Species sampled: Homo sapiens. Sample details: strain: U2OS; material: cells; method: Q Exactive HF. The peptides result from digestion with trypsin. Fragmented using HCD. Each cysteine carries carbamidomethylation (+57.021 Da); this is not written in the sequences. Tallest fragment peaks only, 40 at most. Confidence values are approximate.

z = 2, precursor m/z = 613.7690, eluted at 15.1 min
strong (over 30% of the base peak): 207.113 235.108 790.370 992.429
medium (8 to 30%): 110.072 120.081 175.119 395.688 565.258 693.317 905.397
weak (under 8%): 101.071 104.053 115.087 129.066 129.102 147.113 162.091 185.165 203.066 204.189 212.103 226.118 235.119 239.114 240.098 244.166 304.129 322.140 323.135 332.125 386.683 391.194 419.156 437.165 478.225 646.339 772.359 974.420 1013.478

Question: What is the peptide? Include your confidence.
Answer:
1. SFSDPQSSTDR | almost certain

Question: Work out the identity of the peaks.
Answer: y1 175.119, y3 391.194, y4 478.225, y5 565.258, y6 693.317, y7 790.370, y7++ 395.688, y8 905.397, y9 992.429, b2 235.108, b3 322.140, b4 437.165, y7-H2O 772.359, y7-H2O++ 386.683, y9-H2O 974.420, b3-H2O 304.129, b4-H2O 419.156, a2 207.113, int SD 203.066, int PQ 226.118, Q immonium 101.071, F immonium 120.081

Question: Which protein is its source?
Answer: Zinc finger and BTB domain-containing protein 5 (ZBTB5, O15062), residues 378 to 388.

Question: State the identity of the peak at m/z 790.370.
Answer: That's y7 at m/z 790.370, in other words the last 7 residues (PQSSTDR), charge 1+.